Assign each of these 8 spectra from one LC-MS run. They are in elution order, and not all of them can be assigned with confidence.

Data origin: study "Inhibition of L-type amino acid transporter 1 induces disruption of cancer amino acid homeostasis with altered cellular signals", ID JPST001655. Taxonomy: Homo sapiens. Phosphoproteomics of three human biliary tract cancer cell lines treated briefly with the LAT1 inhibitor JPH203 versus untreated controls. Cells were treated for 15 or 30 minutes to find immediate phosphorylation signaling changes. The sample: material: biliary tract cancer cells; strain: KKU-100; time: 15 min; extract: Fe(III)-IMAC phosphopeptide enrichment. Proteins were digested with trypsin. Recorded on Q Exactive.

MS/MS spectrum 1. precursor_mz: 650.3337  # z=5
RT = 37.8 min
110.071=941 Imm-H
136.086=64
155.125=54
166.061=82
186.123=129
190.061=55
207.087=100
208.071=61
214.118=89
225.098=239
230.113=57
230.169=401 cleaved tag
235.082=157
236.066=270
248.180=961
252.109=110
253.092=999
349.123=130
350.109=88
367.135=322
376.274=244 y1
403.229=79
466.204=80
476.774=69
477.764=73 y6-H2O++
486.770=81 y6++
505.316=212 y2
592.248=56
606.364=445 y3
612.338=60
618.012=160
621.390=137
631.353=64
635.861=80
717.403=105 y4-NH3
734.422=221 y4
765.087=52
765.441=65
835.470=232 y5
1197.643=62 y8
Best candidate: (+229.16)-DHNVGS(+79.97)PPK(+229.16)SPTHASPQHTQTEK(+229.16), 0.55; or (+229.16)-DHNVGSPPK(+229.16)SPTHAS(+79.97)PQHTQTEK(+229.16), 0.15; or (+229.16)-DHNVGSPPK(+229.16)S(+79.97)PTHASPQHTQTEK(+229.16), 0.15; or anything else, 0.15
Same sequence; the site is what is uncertain.

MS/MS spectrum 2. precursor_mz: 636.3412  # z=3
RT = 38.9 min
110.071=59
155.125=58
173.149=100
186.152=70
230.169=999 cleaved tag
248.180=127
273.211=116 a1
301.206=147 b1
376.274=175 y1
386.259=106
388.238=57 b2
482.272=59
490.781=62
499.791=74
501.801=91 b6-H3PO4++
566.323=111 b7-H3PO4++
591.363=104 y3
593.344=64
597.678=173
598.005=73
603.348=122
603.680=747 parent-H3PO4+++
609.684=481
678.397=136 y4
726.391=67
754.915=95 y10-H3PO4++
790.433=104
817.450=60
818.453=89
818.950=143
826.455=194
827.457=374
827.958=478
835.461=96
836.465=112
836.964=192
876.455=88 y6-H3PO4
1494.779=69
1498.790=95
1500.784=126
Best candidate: (+229.16)-ASTSK(+229.16)S(+79.97)ESSQK(+229.16), 0.50; or (+229.16)-ASTS(+79.97)K(+229.16)SESSQK(+229.16), 0.25; or (+229.16)-AST(+79.97)SK(+229.16)SESSQK(+229.16), 0.20
Same sequence; the site is what is uncertain.

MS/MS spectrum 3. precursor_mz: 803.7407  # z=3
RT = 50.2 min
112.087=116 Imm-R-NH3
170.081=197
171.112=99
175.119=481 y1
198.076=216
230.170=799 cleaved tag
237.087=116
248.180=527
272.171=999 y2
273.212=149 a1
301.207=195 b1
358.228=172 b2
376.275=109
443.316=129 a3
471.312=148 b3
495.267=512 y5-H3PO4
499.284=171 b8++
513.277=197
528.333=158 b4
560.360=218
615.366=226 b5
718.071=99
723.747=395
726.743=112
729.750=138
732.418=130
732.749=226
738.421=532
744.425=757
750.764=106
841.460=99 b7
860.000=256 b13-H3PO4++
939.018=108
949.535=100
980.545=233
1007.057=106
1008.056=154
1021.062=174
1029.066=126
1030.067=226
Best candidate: (+229.16)-AGLGSPERPPK(+229.16)TS(+79.97)PGS(+79.97)PR, 0.90; or (+229.16)-AGLGSPERPPK(+229.16)T(+79.97)SPGS(+79.97)PR, 0.05
Same sequence; the site is what is uncertain.

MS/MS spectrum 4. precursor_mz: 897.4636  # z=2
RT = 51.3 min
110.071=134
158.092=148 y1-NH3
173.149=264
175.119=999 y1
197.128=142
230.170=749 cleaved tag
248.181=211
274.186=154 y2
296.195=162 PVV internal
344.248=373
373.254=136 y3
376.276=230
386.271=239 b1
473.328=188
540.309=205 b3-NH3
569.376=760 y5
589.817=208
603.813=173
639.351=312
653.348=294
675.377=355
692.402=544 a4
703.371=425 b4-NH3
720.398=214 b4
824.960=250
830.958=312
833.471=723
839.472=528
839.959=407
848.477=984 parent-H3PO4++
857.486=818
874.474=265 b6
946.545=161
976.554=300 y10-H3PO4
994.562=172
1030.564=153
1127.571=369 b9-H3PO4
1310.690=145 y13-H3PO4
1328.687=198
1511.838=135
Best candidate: (+229.16)-RGNYPGPSS(+79.97)PVVVR, 0.95

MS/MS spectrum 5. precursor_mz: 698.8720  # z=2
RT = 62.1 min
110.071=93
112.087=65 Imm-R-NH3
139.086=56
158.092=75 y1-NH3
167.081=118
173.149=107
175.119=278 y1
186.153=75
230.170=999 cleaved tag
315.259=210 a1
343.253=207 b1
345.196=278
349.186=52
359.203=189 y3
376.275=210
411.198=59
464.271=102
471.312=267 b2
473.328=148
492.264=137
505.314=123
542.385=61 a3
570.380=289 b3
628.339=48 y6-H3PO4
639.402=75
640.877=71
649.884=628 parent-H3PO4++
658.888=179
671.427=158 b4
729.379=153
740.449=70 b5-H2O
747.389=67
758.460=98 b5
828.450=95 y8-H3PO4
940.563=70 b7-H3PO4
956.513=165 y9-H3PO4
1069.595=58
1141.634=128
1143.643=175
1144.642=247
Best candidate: (+229.16)-IQVTSLS(+79.97)PSR, 0.98

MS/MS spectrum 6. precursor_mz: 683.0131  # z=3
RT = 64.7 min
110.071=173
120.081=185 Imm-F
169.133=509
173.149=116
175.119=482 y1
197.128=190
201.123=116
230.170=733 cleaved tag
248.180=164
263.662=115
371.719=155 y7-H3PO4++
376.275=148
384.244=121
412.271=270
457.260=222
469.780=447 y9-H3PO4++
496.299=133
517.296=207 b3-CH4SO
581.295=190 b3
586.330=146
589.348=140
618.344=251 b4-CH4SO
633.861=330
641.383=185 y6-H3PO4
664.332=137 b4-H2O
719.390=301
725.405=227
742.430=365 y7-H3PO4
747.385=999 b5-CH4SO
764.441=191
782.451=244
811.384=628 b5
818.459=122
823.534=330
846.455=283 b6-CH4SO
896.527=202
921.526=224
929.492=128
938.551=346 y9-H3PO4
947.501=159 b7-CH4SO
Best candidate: (+229.16)-M(+15.99)GFTEVTPVTGAS(+79.97)LRR, 0.50; or (+229.16)-M(+15.99)GFTEVTPVT(+79.97)GASLRR, 0.35
Same sequence; the site is what is uncertain.

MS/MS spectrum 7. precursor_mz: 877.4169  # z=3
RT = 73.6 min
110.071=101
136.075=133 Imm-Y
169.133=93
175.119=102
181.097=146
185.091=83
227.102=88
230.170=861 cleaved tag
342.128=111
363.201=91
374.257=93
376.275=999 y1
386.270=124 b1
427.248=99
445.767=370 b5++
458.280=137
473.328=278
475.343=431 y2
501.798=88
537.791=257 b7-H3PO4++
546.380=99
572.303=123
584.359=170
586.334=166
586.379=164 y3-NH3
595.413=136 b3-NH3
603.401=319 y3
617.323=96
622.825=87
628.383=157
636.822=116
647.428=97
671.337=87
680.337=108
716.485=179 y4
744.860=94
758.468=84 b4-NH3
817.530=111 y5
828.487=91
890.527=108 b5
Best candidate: (+229.16)-RIIYDS(+79.97)DSES(+79.97)EETLQVK(+229.16), 0.50; or (+229.16)-RIIYDS(+79.97)DS(+79.97)ESEETLQVK(+229.16), 0.40
Same sequence; the site is what is uncertain.

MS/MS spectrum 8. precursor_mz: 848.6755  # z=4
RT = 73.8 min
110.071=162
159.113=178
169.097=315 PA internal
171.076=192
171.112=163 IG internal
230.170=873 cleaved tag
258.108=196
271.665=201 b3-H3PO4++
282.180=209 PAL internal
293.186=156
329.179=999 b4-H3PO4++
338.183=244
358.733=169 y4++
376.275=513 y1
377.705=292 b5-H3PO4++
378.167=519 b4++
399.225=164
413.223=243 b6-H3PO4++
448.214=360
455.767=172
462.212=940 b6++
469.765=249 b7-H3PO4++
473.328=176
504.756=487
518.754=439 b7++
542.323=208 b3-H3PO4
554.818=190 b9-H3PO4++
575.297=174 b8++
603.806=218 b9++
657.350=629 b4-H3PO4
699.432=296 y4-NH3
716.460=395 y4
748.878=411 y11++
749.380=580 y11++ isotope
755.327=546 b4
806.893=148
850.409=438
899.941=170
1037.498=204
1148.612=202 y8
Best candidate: (+229.16)-RS(+79.97)SDPALIGLSTSVSDSNFSSEEPSRK(+229.16), 0.60; or (+229.16)-RSS(+79.97)DPALIGLSTSVSDSNFSSEEPSRK(+229.16), 0.30
Same sequence; the site is what is uncertain.